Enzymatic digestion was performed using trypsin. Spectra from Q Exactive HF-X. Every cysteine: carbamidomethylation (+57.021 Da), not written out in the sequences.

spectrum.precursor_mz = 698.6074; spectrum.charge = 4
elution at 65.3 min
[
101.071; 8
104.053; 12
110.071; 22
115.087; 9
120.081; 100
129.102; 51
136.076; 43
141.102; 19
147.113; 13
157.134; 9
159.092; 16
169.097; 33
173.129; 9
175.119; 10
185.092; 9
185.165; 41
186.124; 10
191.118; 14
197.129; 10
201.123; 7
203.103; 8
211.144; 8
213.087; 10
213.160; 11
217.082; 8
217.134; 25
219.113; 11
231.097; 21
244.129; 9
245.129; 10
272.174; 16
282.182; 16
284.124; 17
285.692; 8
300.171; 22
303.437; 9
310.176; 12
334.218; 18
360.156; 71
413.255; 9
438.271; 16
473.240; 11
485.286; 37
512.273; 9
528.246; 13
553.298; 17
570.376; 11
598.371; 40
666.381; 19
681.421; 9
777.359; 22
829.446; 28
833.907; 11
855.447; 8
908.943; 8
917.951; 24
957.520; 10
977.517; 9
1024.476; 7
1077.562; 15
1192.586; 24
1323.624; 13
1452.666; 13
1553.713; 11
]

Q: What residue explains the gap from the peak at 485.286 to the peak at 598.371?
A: The two peaks differ by 113.085; this matches leucine or isoleucine (L/I), residue mass 113.084.

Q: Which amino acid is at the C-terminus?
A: It is lysine (K).

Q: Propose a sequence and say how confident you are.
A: GKWLIPFDPALTEMDTFYLDKYK - near certain

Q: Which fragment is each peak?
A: 120.081 is imm. F | 360.156 is int. PFD | 129.102 is y1-H2O | 136.076 is imm. Y | 598.371 is b5 | 485.286 is b4 | 169.097 is b2-NH3 | 829.446 is y6 | 217.134 is int. PF-CO | 1192.586 is y9 | 917.951 is y15++ | 300.171 is int. WL | 777.359 is y12++ | 231.097 is int. TE | 666.381 is y5 | 284.124 is int. DPA | 553.298 is y4 | 272.174 is int. WL-CO | 438.271 is y3 | 159.092 is imm. W | 282.182 is int. PAL | 1077.562 is y8 | 528.246 is int. PFDPA | 147.113 is y1 | 1323.624 is y10 | 1452.666 is y11 | 104.053 is imm. M | 310.176 is y2 | 570.376 is a5 | 1553.713 is y12 | 473.240 is int. IPFD | 833.907 is y13++ | 245.129 is int. PF | 957.520 is b8 | 186.124 is b2 | 213.087 is int. DP | 185.092 is int. DP-CO | 244.129 is int. DK | 413.255 is int. WLI | 512.273 is int. PALTE | 203.103 is int. TE-CO | 211.144 is int. IP | 217.082 is int. DT | 908.943 is y15-H2O++

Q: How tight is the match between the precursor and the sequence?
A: theoretical_mz=698.6067; error=+0.9 ppm.

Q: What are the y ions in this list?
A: y1, y2, y3, y4, y5, y6, y8, y9, y10, y11, y12, y13 and y15.

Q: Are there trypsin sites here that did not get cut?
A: The number of missed sites is 2: after K2 and K21.